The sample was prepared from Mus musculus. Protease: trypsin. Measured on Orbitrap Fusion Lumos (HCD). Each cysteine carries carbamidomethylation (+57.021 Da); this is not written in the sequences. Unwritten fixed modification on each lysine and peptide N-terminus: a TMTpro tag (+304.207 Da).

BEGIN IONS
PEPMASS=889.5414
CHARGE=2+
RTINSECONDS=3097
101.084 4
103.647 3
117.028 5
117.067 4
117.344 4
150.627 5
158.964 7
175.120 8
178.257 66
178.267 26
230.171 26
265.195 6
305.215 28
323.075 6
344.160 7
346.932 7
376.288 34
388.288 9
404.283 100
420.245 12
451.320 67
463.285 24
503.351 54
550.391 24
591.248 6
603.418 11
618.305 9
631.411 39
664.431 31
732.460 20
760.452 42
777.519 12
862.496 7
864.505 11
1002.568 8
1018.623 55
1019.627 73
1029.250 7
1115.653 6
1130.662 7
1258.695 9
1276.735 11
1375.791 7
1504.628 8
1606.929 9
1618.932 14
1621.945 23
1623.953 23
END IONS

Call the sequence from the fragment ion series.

Neutral precursor mass: 1777.068 Da, from m/z 889.5414 at charge 2+.

y series read C-terminus first; origin at water plus a proton (19.018):
y1 451.320: +432.302 = K(+304.21)
y2 550.391: +99.071 = V
y3 664.431: +114.040 = N
y4 777.519: +113.088 = L/I
y(n) 1018.623: +241.104 = an unassigned stretch
Beyond the last y ion, up to the whole peptide (MH+): 759.45 = an unassigned stretch

b series read N-terminus first; origin at a proton (1.007):
b1 404.283: +403.276 = V with the terminal +304.21
b2 503.351: +99.068 = V
b3 631.411: +128.060 = Q
b4 760.452: +129.041 = E

What the steps support is VVQE[241.104]LNVK; they leave the rest open. L = Leu or Ile.

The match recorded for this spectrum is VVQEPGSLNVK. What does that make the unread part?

PGS weighs 241.106, for the gap of 241.104.
The whole peptide comes to 1777.059 Da, against 1777.068 measured.

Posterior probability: 0.99
Peak annotations:
451.320,y1
550.391,y2
664.431,y3
777.519,y4
1018.623,y7
404.283,b1
503.351,b2
631.411,b3
760.452,b4
1258.695,y9-NH3
376.288,a1
603.418,a3
732.460,a4
305.215,whole tag